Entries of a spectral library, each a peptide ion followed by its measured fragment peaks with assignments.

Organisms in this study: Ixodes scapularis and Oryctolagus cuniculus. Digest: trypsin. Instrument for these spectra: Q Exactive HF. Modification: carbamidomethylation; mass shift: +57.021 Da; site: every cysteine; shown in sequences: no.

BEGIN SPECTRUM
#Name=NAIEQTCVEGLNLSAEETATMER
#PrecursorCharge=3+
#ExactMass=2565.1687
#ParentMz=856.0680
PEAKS
(186.09, 20) "b2"
(200.14, 10) "internal LN-CO"
(201.09, 6) "internal AE"
(228.14, 16) "internal LN"
(240.14, 10)
(243.14, 8) "internal IE"
(254.15, 7)
(260.11, 11) "internal CV"
(262.09, 24) "internal TC"
(278.12, 6)
(281.16, 6) "b3-H2O"
(282.15, 10) "b3-NH3"
(285.16, 8) "internal GLN"
(297.16, 8)
(299.17, 49) "b3"
(300.18, 6)
(304.16, 15) "y2"
(318.15, 23)
(331.15, 6)
(341.15, 6)
(349.16, 25)
(396.20, 5)
(407.18, 12)
(409.16, 43)
(420.23, 6)
(428.22, 12) "b4"
(435.21, 25) "y3"
(448.23, 11)
(480.23, 12)
(490.21, 7)
(508.23, 22)
(536.25, 52) "y4"
(556.28, 9) "b5"
(595.29, 7)
(607.29, 44) "y5"
(639.32, 6)
(640.31, 7)
(657.33, 13) "b6"
(708.34, 64) "y6"
(817.35, 6)
(819.37, 12) "y7-H2O"
(837.39, 54) "y7"
(899.39, 7) "b8-NH3"
(916.43, 10) "b8"
(917.41, 6)
(948.42, 13) "y8-H2O"
(966.43, 67) "y8"
(998.46, 6)
(1019.45, 8) "y9-H2O"
(1028.45, 6) "b9-NH3"
(1037.47, 66) "y9"
(1045.47, 10) "b9"
(1084.49, 6) "b10-H2O"
(1085.48, 6) "b10-NH3"
(1102.49, 19) "b10"
(1106.49, 13) "y10-H2O"
(1124.50, 100) "y10"
(1144.54, 8)
(1215.58, 6) "b11"
(1237.58, 15) "y11"
(1238.60, 10)
(1334.61, 7) "y12-NH3"
(1351.62, 15) "y12"
(1577.67, 6)
END SPECTRUM
P(correct): 0.99

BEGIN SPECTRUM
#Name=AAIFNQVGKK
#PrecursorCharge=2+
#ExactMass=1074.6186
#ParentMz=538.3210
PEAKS
(84.05, 3) "Q-NH3 immonium"
(84.08, 10) "K-NH3 immonium"
(86.10, 56) "L/I immonium"
(88.04, 1)
(101.07, 2) "Q immonium"
(102.06, 1)
(104.07, 12)
(110.07, 2)
(115.09, 7) "a2"
(120.08, 5) "F immonium"
(122.08, 100)
(129.10, 10) "y1-H2O"
(130.09, 5) "y1-NH3"
(131.12, 3)
(136.08, 6)
(143.08, 4) "b2"
(144.06, 11)
(147.11, 5) "y1"
(157.13, 2)
(167.06, 4)
(167.08, 1)
(169.10, 1)
(173.13, 4)
(175.12, 4)
(183.11, 1)
(187.15, 1)
(197.13, 2)
(199.18, 5)
(201.12, 1)
(211.15, 1)
(212.10, 2)
(215.14, 5)
(223.06, 1)
(225.12, 1)
(227.18, 1)
(233.17, 1)
(242.15, 1)
(244.17, 4)
(256.17, 4) "b3"
(258.05, 1)
(269.06, 1)
(272.17, 1)
(294.95, 7)
(299.06, 11)
(300.06, 9)
(301.06, 7)
(330.07, 3)
(332.23, 1) "y3"
(343.21, 2)
(416.04, 1)
(417.04, 1)
(431.30, 1) "y4"
(673.40, 5) "y6"
(754.57, 1)
(820.47, 4) "y7"
END SPECTRUM
P(correct): 0.99

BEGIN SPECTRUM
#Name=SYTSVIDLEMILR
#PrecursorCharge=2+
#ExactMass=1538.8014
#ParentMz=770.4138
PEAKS
(136.08, 19) "Y immonium"
(159.11, 3) "internal SV-CO"
(160.08, 3)
(161.09, 2) "internal TS-CO"
(171.08, 13) "internal TS-H2O"
(175.12, 17) "y1"
(178.09, 6)
(185.17, 2)
(187.11, 3) "internal SV"
(189.09, 5) "internal TS"
(223.11, 100) "a2"
(239.10, 2)
(247.11, 2) "internal YT-H2O"
(251.10, 50) "b2"
(252.14, 3)
(256.13, 2)
(265.12, 5) "internal YT"
(270.15, 19) "internal TSV-H2O"
(271.18, 3) "y2-NH3"
(277.16, 3)
(288.16, 5) "internal TSV"
(288.20, 15) "y2"
(305.15, 5)
(306.15, 6)
(316.13, 4)
(334.14, 15) "b3-H2O"
(339.17, 4)
(352.15, 17) "b3"
(356.16, 3)
(357.18, 2)
(368.13, 4)
(376.15, 2)
(377.15, 2)
(385.15, 5)
(388.19, 2)
(393.18, 2)
(401.19, 3)
(401.29, 9) "y3"
(403.16, 33)
(406.20, 5)
(419.19, 2)
(421.17, 22) "b4-H2O"
(439.19, 3) "b4"
(457.21, 2)
(467.19, 3)
(474.24, 5)
(475.22, 4)
(484.22, 4)
(485.21, 4)
(492.25, 7)
(493.24, 2)
(502.23, 20)
(510.26, 3) "a5"
(520.24, 17) "b5-H2O"
(532.33, 23) "y4"
(538.25, 3) "b5"
(633.33, 2) "b6-H2O"
(661.37, 24) "y5"
(774.46, 35) "y6"
(889.49, 56) "y7"
(1002.57, 76) "y8"
(1101.64, 13) "y9"
(1188.67, 14) "y10"
(1289.72, 8) "y11"
END SPECTRUM
P(correct): 0.99

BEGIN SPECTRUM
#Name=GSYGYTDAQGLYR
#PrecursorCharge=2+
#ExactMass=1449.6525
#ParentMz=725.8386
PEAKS
(110.07, 3)
(119.05, 4)
(122.08, 11)
(129.10, 4)
(136.08, 100) "Y immonium"
(143.12, 3) "internal GL-CO"
(145.06, 2) "b2"
(148.08, 2)
(171.11, 2) "internal GL"
(175.12, 10) "y1"
(180.10, 5)
(193.10, 6) "internal YG-CO"
(221.09, 10) "internal YG"
(223.11, 3) "internal SY-CO"
(235.11, 2)
(238.12, 4)
(245.09, 3)
(251.10, 2) "internal SY"
(254.12, 2)
(261.13, 2)
(262.12, 3)
(263.10, 4)
(265.12, 2) "internal YT"
(273.09, 4)
(290.12, 14) "b3-H2O"
(302.12, 2)
(308.13, 3) "b3"
(311.14, 3)
(319.14, 4)
(320.12, 2)
(321.16, 2) "y2-NH3"
(337.15, 3) "a4"
(338.18, 12) "y2"
(339.14, 3)
(339.18, 2)
(347.14, 6) "b4-H2O"
(355.07, 4)
(359.03, 12)
(365.15, 8) "b4"
(384.16, 2) "internal YGY"
(408.16, 6)
(426.17, 2)
(429.09, 5)
(451.27, 3) "y3"
(465.18, 2)
(482.21, 6)
(483.19, 4)
(500.22, 4)
(508.29, 22) "y4"
(510.20, 4) "b5-H2O"
(521.26, 2)
(563.28, 2) "y10-H2O++"
(619.33, 2) "y5-NH3"
(636.35, 12) "y5"
(690.39, 2)
(703.90, 2)
(704.42, 2)
(707.39, 27) "y6"
(822.42, 24) "y7"
(905.45, 2) "y8-H2O"
(923.47, 42) "y8"
(1086.53, 11) "y9"
(1125.54, 3) "y10-H2O"
(1143.55, 18) "y10"
END SPECTRUM
P(correct): 0.99